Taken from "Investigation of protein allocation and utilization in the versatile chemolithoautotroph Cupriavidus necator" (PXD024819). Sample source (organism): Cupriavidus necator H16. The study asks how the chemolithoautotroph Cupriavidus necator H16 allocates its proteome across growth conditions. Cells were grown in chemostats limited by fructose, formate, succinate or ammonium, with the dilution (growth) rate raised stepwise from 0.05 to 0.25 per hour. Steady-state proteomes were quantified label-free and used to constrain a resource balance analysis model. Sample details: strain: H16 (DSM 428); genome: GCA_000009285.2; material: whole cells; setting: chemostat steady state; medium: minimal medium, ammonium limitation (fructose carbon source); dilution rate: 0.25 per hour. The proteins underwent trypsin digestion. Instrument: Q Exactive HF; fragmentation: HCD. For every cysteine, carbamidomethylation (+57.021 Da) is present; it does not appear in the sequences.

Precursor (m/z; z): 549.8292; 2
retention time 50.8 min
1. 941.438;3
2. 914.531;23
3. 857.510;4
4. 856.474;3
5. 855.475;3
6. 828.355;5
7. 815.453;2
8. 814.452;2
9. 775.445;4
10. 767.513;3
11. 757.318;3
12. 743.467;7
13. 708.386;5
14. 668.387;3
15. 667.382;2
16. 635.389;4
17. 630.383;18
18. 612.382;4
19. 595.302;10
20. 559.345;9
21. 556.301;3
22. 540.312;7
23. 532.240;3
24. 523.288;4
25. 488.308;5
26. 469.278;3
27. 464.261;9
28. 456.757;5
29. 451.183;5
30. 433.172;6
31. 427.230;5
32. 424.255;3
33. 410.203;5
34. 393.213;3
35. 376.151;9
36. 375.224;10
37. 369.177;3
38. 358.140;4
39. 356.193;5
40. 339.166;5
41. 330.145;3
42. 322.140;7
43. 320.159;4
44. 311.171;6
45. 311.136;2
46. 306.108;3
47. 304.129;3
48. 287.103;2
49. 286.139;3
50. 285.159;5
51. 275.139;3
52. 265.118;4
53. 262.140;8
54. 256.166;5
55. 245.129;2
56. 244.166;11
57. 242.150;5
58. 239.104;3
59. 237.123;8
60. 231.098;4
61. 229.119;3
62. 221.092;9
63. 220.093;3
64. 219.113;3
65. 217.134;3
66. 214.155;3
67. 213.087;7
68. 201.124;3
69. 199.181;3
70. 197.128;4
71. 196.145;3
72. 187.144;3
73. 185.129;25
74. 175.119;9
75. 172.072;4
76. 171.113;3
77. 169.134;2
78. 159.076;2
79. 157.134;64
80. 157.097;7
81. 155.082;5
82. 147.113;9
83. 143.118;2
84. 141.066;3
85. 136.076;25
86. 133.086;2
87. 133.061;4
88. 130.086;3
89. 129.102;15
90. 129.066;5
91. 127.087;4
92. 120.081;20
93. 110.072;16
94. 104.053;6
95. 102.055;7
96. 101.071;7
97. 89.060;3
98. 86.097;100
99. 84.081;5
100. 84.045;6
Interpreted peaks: imm. K-NH3 (84.081) | imm. L/I (86.097) | y1-H2O+ (129.102) | y1-NH3+ (130.086) | internal LG-CO (143.118) | y1+ (147.113) | a2+ (157.134) | internal LG (171.113) | internal GN (172.072) | b2+ (185.129) | internal LD-CO (201.124) | a3+ (214.155) | internal LD (229.119) | b3+ (242.150) | internal LAA (256.166) | y2+ (262.140) | internal LGN (285.159) | b4-NH3+ (339.166) | b4+ (356.193) | y3+ (375.224) | b5+ (469.278) | y4+ (488.308) | b6-NH3+ (523.288) | b6+ (540.312) | y5+ (559.345) | y6+ (630.383) | y7+ (743.467) | y8+ (857.510) | y9+ (914.531)
Candidate: ALGNLAAILDK
Confidence: 99%
Modified residues: none | Chemical formula: C49H87N13O15 | Monoisotopic mass: 1097.6445 Da | Precursor error: -0.6 ppm | Intensity explained: 50% | Cleavages seen: 9 of 10 | Precursor neutral mass: 1097.644 Da | Order taken from the database: A1-L2